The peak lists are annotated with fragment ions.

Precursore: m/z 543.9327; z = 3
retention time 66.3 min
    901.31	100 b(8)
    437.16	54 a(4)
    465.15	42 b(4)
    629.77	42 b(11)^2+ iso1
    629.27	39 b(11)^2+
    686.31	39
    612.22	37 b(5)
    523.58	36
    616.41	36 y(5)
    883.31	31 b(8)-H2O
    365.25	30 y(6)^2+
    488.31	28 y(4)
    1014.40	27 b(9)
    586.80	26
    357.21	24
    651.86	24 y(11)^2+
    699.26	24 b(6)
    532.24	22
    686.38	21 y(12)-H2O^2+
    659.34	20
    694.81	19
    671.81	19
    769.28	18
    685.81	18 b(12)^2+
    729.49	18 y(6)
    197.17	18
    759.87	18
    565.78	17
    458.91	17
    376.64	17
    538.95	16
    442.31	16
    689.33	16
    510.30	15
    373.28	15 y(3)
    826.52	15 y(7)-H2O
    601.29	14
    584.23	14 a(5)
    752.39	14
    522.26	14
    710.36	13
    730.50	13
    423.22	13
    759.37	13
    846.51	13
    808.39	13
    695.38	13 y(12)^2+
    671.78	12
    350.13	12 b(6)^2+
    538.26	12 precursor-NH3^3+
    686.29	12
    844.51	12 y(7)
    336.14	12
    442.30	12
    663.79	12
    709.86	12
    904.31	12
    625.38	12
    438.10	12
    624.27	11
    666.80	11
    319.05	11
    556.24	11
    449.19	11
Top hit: C(pyrocam)PSHFSSDLKDLLK, likely

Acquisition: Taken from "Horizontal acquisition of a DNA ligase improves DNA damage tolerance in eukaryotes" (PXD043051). Sample source (organism): Adineta vaga. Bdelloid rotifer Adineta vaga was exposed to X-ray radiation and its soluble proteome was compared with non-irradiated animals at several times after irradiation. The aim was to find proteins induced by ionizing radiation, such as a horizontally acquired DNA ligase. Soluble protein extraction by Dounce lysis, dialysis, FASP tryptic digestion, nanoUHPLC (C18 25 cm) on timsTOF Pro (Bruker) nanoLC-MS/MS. Recorded for this sample: material: whole animal soluble protein extract. Protease: trypsin. These spectra were measured on timsTOF Pro.